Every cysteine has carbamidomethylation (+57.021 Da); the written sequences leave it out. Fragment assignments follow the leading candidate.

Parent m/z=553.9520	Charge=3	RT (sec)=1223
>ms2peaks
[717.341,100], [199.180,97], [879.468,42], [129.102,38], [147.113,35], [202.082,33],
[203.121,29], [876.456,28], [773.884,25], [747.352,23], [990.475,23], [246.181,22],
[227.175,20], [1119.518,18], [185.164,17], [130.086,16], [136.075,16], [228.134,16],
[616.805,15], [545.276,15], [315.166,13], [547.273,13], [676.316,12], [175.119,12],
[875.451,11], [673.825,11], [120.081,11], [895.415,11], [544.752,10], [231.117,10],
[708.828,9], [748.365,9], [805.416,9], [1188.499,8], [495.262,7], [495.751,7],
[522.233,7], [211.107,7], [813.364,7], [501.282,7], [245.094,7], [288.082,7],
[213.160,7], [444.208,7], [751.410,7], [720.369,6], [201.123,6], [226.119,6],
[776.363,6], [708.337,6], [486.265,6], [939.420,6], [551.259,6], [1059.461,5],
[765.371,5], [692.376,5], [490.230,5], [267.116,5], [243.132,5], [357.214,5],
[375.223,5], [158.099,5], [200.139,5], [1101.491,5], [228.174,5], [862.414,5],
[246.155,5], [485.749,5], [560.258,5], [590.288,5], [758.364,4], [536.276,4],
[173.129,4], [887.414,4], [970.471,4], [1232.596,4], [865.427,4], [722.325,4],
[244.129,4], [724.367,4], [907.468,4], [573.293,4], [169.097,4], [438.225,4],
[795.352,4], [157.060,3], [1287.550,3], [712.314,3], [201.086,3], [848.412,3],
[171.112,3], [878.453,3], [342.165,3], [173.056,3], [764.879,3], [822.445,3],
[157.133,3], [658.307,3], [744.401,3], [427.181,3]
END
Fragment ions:
- 147.113: y1
- 246.181: y2
- 375.223: y3
- 547.273: y5
- 676.316: y6
- 747.352: y7
- 875.451: y8
- 438.225: y8^2
- 990.475: y9
- 1119.518: y10
- 560.258: y10^2
- 1232.596: y11
- 616.805: y11^2
- 673.825: y12^2
- 717.341: y13^2
- 773.884: y14^2
- 227.175: b2
- 129.102: y1-18
- 130.086: y1-17
- 357.214: y3-18
- 658.307: y6-18
- 551.259: y10-18^2
- 708.337: y13-18^2
- 708.828: y13-17^2
- 764.879: y14-18^2
- 765.371: y14-17^2
- 748.365: b14-18^2
- 199.180: a2
- 173.056: int GD
- 173.129: int IS-28
- 200.139: int KA
- 201.086: int AE
- 201.123: int IS
- 202.082: int SN
- 228.134: int NL
- 243.132: int LE
- 244.129: int DK
- 315.166: int ISN
- 444.208: int SNLE
Ranking:
* IISNLEDKAEGDEVK: 99%
Modifications: none | Molecular formula: C70H118N18O28 | Theoretical neutral mass: 1658.8363 Da | Mass error: -1.3 ppm | Matched intensity: 59% | Bonds covered: 13 of 14 | Measured neutral mass: 1658.834 Da

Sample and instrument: Enzymatic digestion was performed using trypsin. Fragmentation was done with HCD.